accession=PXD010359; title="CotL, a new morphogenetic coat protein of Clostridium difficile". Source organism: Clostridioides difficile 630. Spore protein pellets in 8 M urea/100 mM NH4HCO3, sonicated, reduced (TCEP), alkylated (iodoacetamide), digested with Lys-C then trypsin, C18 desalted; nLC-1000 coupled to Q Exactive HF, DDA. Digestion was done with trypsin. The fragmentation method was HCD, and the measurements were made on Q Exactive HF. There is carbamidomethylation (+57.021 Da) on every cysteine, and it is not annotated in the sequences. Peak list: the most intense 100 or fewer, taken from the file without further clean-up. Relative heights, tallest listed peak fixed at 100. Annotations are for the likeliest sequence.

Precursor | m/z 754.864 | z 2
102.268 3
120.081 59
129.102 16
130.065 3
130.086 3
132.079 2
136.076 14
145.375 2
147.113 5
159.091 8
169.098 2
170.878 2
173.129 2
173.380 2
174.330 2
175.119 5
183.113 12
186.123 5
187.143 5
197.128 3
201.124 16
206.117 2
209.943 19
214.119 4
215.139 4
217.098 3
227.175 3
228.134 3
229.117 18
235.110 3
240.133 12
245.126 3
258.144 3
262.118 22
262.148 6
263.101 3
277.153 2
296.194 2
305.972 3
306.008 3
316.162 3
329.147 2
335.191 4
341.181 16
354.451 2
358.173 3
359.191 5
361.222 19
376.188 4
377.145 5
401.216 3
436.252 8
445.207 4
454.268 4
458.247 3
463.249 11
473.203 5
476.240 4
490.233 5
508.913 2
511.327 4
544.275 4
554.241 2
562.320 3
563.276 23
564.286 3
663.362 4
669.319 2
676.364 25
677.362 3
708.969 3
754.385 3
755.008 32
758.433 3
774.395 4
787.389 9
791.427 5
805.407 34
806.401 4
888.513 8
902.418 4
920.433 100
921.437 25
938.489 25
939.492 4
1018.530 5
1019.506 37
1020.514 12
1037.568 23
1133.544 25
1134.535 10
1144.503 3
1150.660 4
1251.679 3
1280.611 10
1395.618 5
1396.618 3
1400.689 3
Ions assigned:
175.119	y1
262.148	y2
361.222	y3
476.240	y4
563.276	y5
676.364	y6
805.407	y7
920.433	y8
1019.506	y9
1133.544	y10
1280.611	y11
1395.618	y12
229.117	b2
376.188	b3
490.233	b4
245.126	y2-NH3
787.389	y7-H2O
902.418	y8-H2O
358.173	b3-H2O
473.203	b4-NH3
201.124	a2
186.123	internal NV-CO
214.119	internal NV
235.110	internal DF-CO
262.118	internal FN
263.101	internal DF
329.147	internal NVD
377.145	internal DFN
120.081	imm(F)
677.362	y6 iso1
921.437	y8 iso1
1020.514	y9 iso1
1396.618	y12 iso1
Assignment: LDFNVDELSDVSR
Certainty: 99%
Alternative assignments: none in contention
Mods: none; Elemental formula: C64H101N17O25; Share of listed intensity explained: 57%; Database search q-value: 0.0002; Measured neutral mass: 1507.713 Da
Further peaks fit a co-eluting peptide: GTVTIVFQTVGASTK [z=2] - y1 147.113, b3 258.144, y3 335.191, b4 359.191, y5 463.249, y6 562.320, y8 791.427, y9 938.489, y10 1037.568